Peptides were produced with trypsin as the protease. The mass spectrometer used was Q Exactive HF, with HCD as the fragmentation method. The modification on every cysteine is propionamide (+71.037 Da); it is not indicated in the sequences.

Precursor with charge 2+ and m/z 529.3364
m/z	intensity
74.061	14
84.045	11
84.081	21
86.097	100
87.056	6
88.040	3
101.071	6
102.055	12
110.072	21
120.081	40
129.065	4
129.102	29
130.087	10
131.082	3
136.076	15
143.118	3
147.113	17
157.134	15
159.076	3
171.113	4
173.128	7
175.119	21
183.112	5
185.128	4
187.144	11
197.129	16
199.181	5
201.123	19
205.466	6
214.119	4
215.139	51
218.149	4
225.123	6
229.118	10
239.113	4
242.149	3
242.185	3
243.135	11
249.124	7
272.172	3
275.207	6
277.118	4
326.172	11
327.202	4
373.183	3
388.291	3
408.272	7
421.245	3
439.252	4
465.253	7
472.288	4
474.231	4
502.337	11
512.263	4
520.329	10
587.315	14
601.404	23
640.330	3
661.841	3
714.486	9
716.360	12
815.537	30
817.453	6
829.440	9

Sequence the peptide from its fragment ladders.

In neutral form, the 2+ precursor at m/z 529.3364 has a mass of 1056.658 Da.

y ladder as read from the C-terminus, with water plus a proton (19.018) as the base:
y1 147.113: +128.095 = K
y2 275.207: +128.094 = K
y3 388.291: +113.084 = L/I
y4 502.337: +114.046 = N
y5 601.404: +99.067 = V
y6 714.486: +113.082 = L/I
y7 815.537: +101.051 = T
What remains between the final y ion and the whole peptide (MH+)? 242.13 = a gap that may be E + L/I, or K + N (this step gives no order)

What the steps support is [242.13 Da]TLVNLKK; they leave the rest open. Mass does not tell L from I, so L stands for either.

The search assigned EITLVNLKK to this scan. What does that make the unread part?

Gap 242.13 -> EI (242.127)
Peptide mass: 1056.654 Da (calculated).

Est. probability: 99%
Explained peaks: 147.113 = y1, 275.207 = y2, 388.291 = y3, 502.337 = y4, 601.404 = y5, 714.486 = y6, 815.537 = y7, 408.272 = y7²⁺, 243.135 = b2, 129.102 = y1-H2O, 130.087 = y1-NH3, 225.123 = b2-H2O, 326.172 = b3-H2O, 439.252 = b4-H2O, 102.055 = a1, 215.139 = a2, 520.329 = p-H2O²⁺, 214.119 = VN internal, 242.185 = LK internal, 327.202 = LVN internal, 74.061 = imm. T, 84.045 = imm. E-H2O, 84.081 = imm. K-NH3, 86.097 = imm. L/I, 87.056 = imm. N